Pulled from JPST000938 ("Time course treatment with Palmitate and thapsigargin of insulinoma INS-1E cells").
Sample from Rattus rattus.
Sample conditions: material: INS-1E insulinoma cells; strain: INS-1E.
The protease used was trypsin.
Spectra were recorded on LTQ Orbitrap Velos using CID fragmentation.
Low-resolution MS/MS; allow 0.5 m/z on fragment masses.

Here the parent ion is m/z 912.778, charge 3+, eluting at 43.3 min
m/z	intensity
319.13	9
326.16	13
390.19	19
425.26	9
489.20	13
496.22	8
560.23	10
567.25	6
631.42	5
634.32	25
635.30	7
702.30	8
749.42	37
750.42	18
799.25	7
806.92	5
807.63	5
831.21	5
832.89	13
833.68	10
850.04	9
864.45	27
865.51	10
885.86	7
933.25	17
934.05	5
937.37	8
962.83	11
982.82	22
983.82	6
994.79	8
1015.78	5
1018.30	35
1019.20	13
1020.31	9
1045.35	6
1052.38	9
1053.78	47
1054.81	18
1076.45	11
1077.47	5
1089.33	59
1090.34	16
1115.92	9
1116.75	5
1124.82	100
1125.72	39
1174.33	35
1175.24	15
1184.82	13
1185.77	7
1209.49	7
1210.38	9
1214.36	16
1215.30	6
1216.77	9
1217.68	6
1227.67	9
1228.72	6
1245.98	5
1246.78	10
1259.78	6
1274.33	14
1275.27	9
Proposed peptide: [+42.0106]-M[+15.9949]EAVAAAAVAERK[+304.2054]PDDDC[+57.0215]VEAR
Assignment confidence: 99%
PTMs: acetylation on the N-terminus, oxidation on M1, an iTRAQ 8-plex tag on K13 and carbamidomethylation on C18; Calculated mass: 2735.3161 Da; Bond coverage: 15 of 21; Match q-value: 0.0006; From protein: Coiled-coil domain containing 97 (Ccdc97, D4A4L2); Observed mass: 2735.312 Da; Order not fixed by the main ion series: A10-E11, R12-K13, P14-D15, C18-E20, A21-R22
Annotated peaks: y5 (634.32) | y6 (749.42) | y7 (864.45) | y9 (1076.45) | y11++ (832.89) | y13++ (933.25) | y14++ (982.82) | y15++ (1018.30) | y16++ (1053.78) | y17++ (1089.33) | y18++ (1124.82) | y19++ (1174.33) | y20+++ (806.92) | y21++ (1274.33) | y21+++ (850.04) | b2 (319.13) | b3 (390.19) | b4 (489.20) | b5 (560.23) | b6 (631.42) | b7 (702.30) | b15++ (937.37) | b16++ (994.79) | b17++ (1052.38) | b20++ (1245.98) | y5 isotope (635.30) | y6 isotope (750.42) | y7 isotope (865.51) | y9 isotope (1077.47)